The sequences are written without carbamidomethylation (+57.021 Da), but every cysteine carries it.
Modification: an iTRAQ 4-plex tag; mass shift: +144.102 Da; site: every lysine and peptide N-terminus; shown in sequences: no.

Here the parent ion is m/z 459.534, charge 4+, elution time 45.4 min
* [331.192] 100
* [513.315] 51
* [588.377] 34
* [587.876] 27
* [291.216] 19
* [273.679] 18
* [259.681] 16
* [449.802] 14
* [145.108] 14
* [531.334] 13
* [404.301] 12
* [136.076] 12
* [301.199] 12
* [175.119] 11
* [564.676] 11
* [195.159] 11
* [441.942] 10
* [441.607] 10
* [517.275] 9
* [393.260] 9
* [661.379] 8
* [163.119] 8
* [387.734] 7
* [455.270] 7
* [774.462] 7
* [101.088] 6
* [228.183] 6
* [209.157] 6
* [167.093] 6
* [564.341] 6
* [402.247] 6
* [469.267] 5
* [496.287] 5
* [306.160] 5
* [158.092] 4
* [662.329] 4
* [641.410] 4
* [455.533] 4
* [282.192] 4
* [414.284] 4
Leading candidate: KEDLYLKPIQR (confident)
PTMs: only the fixed ones | Chemical formula: C76[13C]9H143N20[15N]3O21 | Bonds covered: 8 of 10 | Source protein: Elongation factor 2 (EEF2, P13639) | Residues: 439-449 | Neutral mass: 1834.107 Da
What each peak is: 136.076: immonium Y; 145.108: tag ion; 158.092: y1-NH3; 175.119: y1; 209.157: b1(2+); 273.679: b2(2+); 331.192: b3(2+); 387.734: b4(2+); 393.260: y5(2+); 441.607: b7(3+); 441.942: b7(3+) 13C; 449.802: y6(2+); 469.267: b5(2+); 496.287: y4-NH3; 513.315: y4; 531.334: y7(2+); 587.876: y8(2+); 588.377: y8(2+) 13C; 661.379: b3; 774.462: b4

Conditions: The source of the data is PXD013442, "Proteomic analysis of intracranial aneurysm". Sample organism: Homo sapiens. Sample conditions: material: brain vessel tissue; groups in itraq mix: control and three intracranial aneurysm subgroups (pooled). Enzymatic digestion was performed using trypsin. The spectra come from LTQ Orbitrap, and fragmentation was by HCD.